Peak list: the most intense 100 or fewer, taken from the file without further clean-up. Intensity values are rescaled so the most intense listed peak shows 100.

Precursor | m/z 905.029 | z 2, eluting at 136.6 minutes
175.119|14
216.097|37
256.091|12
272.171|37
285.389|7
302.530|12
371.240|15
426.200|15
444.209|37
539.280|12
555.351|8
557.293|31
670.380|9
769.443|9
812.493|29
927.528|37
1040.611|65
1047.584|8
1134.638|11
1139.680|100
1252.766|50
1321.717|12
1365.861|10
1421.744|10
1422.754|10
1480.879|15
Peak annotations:
175.119  y1 +R
272.171  y2 +P
371.240  y3 +V
555.351  y5 +AL
812.493  y8 +SVA
927.528  y9 +D
1040.611  y10 +I
1139.680  y11 +V
1252.766  y12 +I
1365.861  y13 +L
1480.879  y14 +D
216.097  b3 +SGA
444.209  b5 +ID
557.293  b6 +L
670.380  b7 +I
769.443  b8 +V
426.200  b5-18
539.280  b6-18
Assignment: SGAIDLIVIDSVAALVPR (secure)
Mods: none
Formula: C81H141N21O25
Explained intensity: 87%
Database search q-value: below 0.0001
Observed mass: 1808.043 Da
Residues the ladder does not order: S1-A3, S11-A13, A14-L15

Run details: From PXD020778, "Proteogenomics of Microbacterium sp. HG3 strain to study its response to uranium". The sample comes from Microbacterium sp. Recorded for this sample: strain: HG3. Digest: trypsin. The data come from Q Exactive HF.